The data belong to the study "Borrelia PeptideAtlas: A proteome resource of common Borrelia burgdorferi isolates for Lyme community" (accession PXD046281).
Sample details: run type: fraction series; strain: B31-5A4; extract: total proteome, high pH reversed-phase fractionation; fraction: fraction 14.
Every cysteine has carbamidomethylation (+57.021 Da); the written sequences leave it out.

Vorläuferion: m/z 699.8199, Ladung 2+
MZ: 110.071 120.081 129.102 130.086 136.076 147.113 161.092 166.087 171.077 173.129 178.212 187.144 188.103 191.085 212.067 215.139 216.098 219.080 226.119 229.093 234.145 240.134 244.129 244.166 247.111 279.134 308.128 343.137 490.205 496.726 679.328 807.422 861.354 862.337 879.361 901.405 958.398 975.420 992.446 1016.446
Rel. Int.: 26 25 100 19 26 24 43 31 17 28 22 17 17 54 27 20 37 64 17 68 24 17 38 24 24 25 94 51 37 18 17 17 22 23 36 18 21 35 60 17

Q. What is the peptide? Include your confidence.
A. NNNFTSSNLVM[+15.9949]AA [firm]

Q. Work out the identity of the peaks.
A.
308.13 → y3+
229.09 → b2+
219.08 → int(M[+15.9949]A)
992.45 → b9+
191.09 → int(M[+15.9949]A-CO)
343.14 → b3+
161.09 → y2+
244.13 → y3-CH4SO+
490.21 → b4+
879.36 → b8+
975.42 → b9-NH3+
212.07 → b2-NH3+
120.08 → F immonium
247.11 → int(VM[+15.9949])
862.34 → b8-NH3+
861.35 → b8-H2O+